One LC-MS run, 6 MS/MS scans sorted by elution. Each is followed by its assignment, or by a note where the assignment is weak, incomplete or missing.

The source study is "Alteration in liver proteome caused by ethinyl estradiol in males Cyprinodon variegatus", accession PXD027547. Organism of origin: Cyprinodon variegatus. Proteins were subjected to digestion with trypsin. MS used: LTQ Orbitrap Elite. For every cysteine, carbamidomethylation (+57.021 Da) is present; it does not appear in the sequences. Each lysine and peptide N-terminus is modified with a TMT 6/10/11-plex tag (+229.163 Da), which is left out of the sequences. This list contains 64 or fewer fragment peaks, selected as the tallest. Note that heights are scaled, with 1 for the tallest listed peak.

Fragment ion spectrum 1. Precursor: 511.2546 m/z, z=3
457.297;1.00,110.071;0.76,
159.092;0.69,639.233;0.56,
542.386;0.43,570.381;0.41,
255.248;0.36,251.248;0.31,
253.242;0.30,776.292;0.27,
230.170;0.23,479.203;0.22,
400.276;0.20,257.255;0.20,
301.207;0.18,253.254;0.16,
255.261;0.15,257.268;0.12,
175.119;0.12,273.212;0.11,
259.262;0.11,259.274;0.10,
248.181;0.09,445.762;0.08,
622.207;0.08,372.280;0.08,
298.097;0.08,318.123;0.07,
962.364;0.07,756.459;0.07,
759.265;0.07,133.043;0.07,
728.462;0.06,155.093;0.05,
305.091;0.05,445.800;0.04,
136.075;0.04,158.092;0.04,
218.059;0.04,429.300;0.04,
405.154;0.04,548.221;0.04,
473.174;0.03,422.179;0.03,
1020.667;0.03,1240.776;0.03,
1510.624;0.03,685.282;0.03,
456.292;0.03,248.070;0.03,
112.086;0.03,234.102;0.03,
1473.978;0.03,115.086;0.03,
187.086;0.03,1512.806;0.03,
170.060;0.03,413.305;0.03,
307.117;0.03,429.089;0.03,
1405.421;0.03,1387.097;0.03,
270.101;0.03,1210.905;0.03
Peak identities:
y1 175.119
y3 422.179
y4 479.203
y5 639.233
y6 776.292
y7 962.364
b1 301.207
b2 400.276
b3 457.297
b4 570.381
b5 756.459
y1-NH3 158.092
y2-NH3 318.123
y3-NH3 405.154
y5-NH3 622.207
y6-NH3 759.265
y7-NH3^2 473.174
a1 273.212
a2 372.280
a3 429.300
a4 542.386
a5 728.462
int CG 218.059
int SC 248.070
int HC-CO 270.101
int HC 298.097
int CGS 305.091
imm. H 110.071
imm. R-NH3 112.086
imm. C(cam) 133.043
imm. W 159.092
tag ion 230.170
Top hit: AVGIWHCGSCR
Estimated confidence: 0.99
Protein match: Large ribosomal subunit protein eL43 (A0A3Q2FY37)

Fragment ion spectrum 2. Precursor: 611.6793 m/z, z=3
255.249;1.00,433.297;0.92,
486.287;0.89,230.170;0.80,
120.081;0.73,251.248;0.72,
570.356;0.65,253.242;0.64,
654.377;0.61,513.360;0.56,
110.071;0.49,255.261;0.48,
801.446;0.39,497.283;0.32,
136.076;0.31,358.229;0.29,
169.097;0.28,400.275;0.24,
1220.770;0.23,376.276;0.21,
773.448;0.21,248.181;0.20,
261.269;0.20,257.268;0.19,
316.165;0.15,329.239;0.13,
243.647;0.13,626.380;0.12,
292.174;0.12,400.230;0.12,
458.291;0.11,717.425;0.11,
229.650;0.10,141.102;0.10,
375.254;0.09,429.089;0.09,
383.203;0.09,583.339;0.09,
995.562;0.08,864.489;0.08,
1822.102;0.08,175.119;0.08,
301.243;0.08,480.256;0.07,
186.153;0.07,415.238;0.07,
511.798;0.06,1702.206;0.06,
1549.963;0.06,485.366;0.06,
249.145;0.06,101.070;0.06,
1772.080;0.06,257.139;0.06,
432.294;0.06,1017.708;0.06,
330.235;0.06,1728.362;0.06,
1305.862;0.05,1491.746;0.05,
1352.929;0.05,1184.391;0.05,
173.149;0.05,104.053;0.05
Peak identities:
y1 376.276
y2 433.297
y3 570.356
y4 717.425
y5 864.489
b1 358.229
b2 486.287
b3 583.339
b4 654.377
b5 801.446
a1 330.235
a2 458.291
a4 626.380
a5 773.448
int PAF 316.165
imm. Q 101.070
imm. H 110.071
imm. F 120.081
tag ion 230.170
Top hit: QQPAFPAFFHGK
Estimated confidence: 0.99
Protein match: Beta-galactosidase (A0A3Q2DDQ5)

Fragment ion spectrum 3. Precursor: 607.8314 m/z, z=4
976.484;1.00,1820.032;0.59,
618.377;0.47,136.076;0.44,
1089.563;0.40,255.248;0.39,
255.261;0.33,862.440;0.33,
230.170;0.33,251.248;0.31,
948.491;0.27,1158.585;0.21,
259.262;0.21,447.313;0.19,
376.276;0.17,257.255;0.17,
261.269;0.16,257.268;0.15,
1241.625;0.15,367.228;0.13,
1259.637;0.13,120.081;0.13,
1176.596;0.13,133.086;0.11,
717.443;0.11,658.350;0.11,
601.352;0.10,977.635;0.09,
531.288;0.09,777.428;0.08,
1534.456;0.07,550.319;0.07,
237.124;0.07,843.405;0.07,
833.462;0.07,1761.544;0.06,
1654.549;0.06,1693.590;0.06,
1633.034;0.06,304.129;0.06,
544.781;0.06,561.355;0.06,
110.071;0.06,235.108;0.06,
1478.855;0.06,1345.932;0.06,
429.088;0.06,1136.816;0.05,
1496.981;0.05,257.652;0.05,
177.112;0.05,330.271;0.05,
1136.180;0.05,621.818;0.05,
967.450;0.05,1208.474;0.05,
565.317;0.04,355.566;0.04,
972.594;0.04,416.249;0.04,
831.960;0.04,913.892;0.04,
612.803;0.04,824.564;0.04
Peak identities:
y1 376.276
y2 447.313
y3 561.355
y4 618.377
y5 717.443
b1 367.228
b2^2 257.652
b4 658.350
b6 862.440
b7 976.484
b8 1089.563
b9 1176.596
y4-NH3 601.352
b9-H2O 1158.585
b10-H2O 1259.637
a7 948.491
int SF 235.108
imm. H 110.071
imm. F 120.081
imm. Y 136.076
tag ion 230.170
Top hit: HFGSFGNLSTYASIVGNAK
Estimated confidence: 0.99
Protein match: Hemoglobin subunit epsilon 1 (A0A3Q2GKV3)

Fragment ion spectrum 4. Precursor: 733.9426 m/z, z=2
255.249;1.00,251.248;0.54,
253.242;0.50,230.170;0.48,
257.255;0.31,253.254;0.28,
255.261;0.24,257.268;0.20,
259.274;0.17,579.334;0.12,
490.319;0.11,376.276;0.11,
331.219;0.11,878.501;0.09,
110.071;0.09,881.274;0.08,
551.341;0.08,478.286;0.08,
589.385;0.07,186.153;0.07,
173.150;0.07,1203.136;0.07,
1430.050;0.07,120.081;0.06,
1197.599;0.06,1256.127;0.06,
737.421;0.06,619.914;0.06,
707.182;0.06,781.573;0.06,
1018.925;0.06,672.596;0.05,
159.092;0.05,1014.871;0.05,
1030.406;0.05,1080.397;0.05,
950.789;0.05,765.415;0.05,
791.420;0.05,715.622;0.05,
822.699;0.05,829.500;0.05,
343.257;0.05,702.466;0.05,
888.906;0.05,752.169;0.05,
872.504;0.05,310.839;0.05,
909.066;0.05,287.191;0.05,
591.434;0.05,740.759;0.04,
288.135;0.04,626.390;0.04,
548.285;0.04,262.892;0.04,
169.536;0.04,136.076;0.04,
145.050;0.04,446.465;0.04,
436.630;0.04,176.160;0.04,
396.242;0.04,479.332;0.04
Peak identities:
y1 376.276
y2 490.319
y3 589.385
y4 702.466
b1 331.219
b2 478.286
b3 579.334
b4 765.415
b5 878.501
a3 551.341
a4 737.421
imm. F 120.081
imm. W 159.092
tag ion 230.170
Top hit: TFTWLVNK
Estimated confidence: 0.90
Protein match: Myosin Ic, paralog b (A0A3Q2GJI7)

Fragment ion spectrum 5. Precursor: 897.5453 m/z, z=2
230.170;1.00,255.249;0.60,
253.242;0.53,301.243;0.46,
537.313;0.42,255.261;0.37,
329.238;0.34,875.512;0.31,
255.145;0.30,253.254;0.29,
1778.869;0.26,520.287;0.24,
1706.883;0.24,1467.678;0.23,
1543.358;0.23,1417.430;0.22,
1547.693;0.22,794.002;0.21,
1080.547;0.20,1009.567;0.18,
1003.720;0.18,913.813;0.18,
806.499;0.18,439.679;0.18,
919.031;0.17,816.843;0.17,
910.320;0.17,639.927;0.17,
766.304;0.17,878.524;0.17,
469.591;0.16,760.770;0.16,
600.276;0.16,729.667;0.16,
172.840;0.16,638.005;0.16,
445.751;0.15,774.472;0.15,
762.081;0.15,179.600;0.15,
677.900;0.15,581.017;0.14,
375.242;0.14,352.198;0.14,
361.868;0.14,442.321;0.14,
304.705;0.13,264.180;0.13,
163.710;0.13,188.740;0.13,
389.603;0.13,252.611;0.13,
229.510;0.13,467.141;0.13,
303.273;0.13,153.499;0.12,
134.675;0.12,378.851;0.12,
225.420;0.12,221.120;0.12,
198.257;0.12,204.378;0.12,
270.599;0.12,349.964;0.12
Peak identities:
y5 537.313
y8 806.499
b1 329.238
b2 442.321
b5 774.472
b6 875.512
y2-NH3 255.145
y5-NH3 520.287
a1 301.243
tag ion 230.170
Top hit: VLGQFTLVGIPPAPR
Estimated confidence: 0.90

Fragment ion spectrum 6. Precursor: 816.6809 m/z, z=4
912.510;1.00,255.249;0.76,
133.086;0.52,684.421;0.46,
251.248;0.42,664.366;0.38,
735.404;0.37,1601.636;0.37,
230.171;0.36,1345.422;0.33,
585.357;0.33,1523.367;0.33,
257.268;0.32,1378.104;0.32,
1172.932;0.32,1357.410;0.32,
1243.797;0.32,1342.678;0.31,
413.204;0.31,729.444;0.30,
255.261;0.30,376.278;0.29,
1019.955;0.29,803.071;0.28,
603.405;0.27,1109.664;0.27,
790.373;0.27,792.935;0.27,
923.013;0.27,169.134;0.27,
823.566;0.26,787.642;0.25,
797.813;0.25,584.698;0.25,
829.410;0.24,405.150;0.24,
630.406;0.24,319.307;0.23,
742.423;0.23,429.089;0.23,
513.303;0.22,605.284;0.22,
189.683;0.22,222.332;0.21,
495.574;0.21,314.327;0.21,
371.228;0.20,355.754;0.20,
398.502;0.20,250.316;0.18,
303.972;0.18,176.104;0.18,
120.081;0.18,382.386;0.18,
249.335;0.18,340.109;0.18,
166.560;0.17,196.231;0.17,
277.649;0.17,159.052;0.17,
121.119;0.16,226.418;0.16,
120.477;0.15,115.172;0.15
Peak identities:
y1 376.278
y4 664.366
y5 735.404
b4 585.357
b5 684.421
b8 912.510
imm. F 120.081
tag ion 230.171
Top hit: NVAAVGGNIMTASPISDLNPVFMAAGCK
Estimated confidence: 0.60